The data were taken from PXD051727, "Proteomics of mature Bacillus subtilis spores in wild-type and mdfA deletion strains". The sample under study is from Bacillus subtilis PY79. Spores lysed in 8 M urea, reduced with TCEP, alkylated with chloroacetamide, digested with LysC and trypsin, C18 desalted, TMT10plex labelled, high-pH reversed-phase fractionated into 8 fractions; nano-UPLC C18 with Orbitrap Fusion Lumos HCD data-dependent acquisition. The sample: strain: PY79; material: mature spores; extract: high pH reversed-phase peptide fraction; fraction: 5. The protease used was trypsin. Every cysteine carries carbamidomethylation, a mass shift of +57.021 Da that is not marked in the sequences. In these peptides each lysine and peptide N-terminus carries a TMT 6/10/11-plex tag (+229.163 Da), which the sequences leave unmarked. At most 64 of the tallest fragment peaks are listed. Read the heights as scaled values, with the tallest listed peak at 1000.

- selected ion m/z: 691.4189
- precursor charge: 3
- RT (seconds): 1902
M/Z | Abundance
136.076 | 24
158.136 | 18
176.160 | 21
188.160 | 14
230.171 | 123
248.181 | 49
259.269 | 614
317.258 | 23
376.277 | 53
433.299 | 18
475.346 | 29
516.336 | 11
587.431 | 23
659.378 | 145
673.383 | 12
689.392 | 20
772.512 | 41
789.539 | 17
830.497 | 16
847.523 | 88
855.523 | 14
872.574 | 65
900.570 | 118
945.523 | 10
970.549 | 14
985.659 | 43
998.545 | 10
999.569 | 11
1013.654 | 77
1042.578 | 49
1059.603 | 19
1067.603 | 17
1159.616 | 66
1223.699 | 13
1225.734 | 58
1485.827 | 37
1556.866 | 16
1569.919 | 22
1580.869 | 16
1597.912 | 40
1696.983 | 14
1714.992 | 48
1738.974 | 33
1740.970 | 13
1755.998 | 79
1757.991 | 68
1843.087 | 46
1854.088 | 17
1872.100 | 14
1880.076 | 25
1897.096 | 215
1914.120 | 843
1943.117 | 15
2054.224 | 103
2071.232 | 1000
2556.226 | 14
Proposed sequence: KANQLPDRSEVK
Chance of being right: 0.90
Close rivals: n/a
Molecular formula: C82[13C]12H161N22[15N]3O26
Explained intensity: 20%
Bonds covered: 7 of 11
From protein: Oligopeptidase PepF (pepF, O31605)
Residues: 67-78
Neutral mass: 2071.235 Da
Order not shown by the fragments: A2-N3, P6-D7, R8-E10
Fragment ions: 376.28 = y_1 +K, 475.35 = y_2 +V, 847.52 = y_5 +RSE, 1059.60 = y_7 +PD, 1485.83 = y_11, 587.43 = b_1 +K, 772.51 = b_3 +AN, 900.57 = b_4 +Q, 1013.65 = b_5 +L, 1225.73 = b_7 +PD, 1597.91 = b_10 +RSE, 1696.98 = b_11 +V, 830.50 = y_5-NH3, 945.52 = y_6-NH3, 1042.58 = y_7-NH3, 872.57 = a_4, 985.66 = a_5, 1569.92 = a_10, 230.17 = tag ion